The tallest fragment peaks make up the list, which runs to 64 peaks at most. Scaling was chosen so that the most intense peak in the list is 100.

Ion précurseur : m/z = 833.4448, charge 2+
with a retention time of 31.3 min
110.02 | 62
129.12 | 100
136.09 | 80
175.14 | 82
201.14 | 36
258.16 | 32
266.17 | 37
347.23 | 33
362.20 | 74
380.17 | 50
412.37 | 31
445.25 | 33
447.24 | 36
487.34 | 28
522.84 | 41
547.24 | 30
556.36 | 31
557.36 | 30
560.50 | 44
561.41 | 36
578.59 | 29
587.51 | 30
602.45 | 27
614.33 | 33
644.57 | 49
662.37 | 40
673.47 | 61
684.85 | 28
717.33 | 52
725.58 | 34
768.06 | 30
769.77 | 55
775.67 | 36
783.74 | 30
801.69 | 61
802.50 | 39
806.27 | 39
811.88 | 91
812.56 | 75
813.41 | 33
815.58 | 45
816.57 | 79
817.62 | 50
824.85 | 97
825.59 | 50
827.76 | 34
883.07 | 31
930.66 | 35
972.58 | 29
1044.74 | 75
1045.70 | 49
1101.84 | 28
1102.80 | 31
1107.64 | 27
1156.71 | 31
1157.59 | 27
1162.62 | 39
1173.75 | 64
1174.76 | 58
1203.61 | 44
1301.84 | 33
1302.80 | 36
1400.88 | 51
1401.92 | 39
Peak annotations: 824.85 -> precursor-H2O^2, 175.14 -> y_1, 136.09 -> imm. Y, 1044.74 -> y_9, 362.20 -> b_3-H2O, 1173.75 -> y_10, 801.69 -> y_7, 673.47 -> y_6, 1174.76 -> y_10 iso1, 380.17 -> b_3, 1045.70 -> y_9 iso1, 560.50 -> y_5, 522.84 -> y_9^2, 802.50 -> y_7 iso1, 447.24 -> y_4, 930.66 -> y_8, 725.58 -> y_12^2, 587.51 -> y_10^2, 578.59 -> y_10-H2O^2
Rank 1: DTYIENEKLISGKR - 0.99
Calculated monoisotopic mass: 1664.8733 Da
Explained intensity: 36%
Bond coverage: 10 of 13
Measured neutral mass: 1664.875 Da
Stretches of unproven order: D1-T2, S11-K13

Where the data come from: The sample was digested using trypsin. The mass spectrometer used for acquisition was Orbitrap Eclipse. MS2 resolution: low (0.5 m/z tolerance).